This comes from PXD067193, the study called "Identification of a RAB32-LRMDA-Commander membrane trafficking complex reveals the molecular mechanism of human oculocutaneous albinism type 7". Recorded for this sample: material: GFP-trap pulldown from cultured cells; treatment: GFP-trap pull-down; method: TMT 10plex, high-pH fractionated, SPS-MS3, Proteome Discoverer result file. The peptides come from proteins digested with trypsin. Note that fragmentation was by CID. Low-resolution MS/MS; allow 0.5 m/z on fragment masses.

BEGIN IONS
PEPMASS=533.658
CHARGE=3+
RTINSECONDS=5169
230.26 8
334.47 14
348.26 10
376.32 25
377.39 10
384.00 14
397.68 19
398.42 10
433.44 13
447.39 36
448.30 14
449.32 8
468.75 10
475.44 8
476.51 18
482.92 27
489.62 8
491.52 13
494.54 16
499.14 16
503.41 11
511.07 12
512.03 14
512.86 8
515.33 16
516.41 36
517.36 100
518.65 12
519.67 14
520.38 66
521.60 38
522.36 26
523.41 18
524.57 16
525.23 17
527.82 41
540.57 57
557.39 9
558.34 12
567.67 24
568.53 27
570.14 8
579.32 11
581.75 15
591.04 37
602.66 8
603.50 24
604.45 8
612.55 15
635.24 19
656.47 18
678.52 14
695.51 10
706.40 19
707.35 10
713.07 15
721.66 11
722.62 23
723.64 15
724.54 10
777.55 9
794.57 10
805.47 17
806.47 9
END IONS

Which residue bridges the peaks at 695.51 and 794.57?
Observed difference: 99.06. Matching residue: valine (V). Residue mass: 99.07.

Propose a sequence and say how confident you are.
[+229.1629]-RPIVVVADTMLR
ID confidence: 0.99
Next best: none close

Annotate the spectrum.
447.39 is b6^2+ | 482.92 is b7^2+ | 520.38 is y4 | 527.82 is p-18^3+ | 540.57 is b8^2+ | 568.53 is a3 | 591.04 is b9^2+ | 635.24 is y5 | 656.47 is b10^2+ | 695.51 is b4 | 706.40 is y6 | 707.35 is y6 iso1 | 713.07 is b11^2+ | 794.57 is b5 | 805.47 is y7 | 806.47 is y7 iso1

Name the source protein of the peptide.
OTU domain-containing protein 7A (OTUD7A, Q8TE49), residues 317 to 328; the same sequence is also encoded elsewhere (other genes: 1).

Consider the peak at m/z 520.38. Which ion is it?
At m/z 520.38: y4, corresponding to the last 4 residues (TMLR), charge 1+.

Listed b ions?
b4, b5, b6, b7, b8, b9, b10 and b11.